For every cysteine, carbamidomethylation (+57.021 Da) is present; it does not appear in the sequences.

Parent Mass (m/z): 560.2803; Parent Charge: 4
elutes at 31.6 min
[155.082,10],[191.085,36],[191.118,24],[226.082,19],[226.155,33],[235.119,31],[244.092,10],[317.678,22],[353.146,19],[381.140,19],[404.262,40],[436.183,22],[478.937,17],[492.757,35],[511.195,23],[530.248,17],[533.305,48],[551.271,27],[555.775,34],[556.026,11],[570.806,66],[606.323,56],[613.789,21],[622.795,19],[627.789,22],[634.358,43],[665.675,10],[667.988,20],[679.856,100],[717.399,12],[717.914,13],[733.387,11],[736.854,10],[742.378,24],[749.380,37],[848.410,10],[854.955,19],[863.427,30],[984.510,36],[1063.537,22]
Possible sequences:
1. QDGPMPKPHSVSLNDTETRK as its M+1 isotope (90%)
Modifications: none | Explained intensity: 39% | Bond coverage: 9 of 19 | Protein's organism: Homo sapiens | Order not shown by the fragments: Q1-D2, G3-M5, P6-K7, P8-V11, S12-L13, T18-K20
Explained peaks:
[155.082,10] (unassigned),[191.085,36] (unassigned),[191.118,24] (unassigned),[226.082,19] (b2-H2O),[226.155,33] (unassigned),[235.119,31] (unassigned),[244.092,10] (b2),[317.678,22] (y5++),[353.146,19] (unassigned),[381.140,19] (b4-NH3),[404.262,40] (y3),[436.183,22] (unassigned),[478.937,17] (unassigned),[492.757,35] (unassigned),[511.195,23] (b5-H2O),[530.248,17] (unassigned),[533.305,48] (y4),[551.271,27] (unassigned),[555.775,34] (precursor-NH3++++),[556.026,11] (precursor-NH3++++ isotope),[570.806,66] (unassigned),[606.323,56] (unassigned),[613.789,21] (unassigned),[622.795,19] (b12-NH3++),[627.789,22] (unassigned),[634.358,43] (y5),[665.675,10] (unassigned),[667.988,20] (unassigned),[679.856,100] (unassigned),[717.399,12] (unassigned),[717.914,13] (unassigned),[733.387,11] (unassigned),[736.854,10] (unassigned),[742.378,24] (y13++),[749.380,37] (y6),[848.410,10] (unassigned),[854.955,19] (y15++),[863.427,30] (y7),[984.510,36] (unassigned),[1063.537,22] (y9)

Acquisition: The sample material stems from Homo sapiens. Conditions of this sample: strain: U2OS; treatment: hydroxyurea; time: 2 h; extract: His10-SUMO-2 conjugate purification (denaturing). Protease: trypsin. Which fragmentation method? HCD.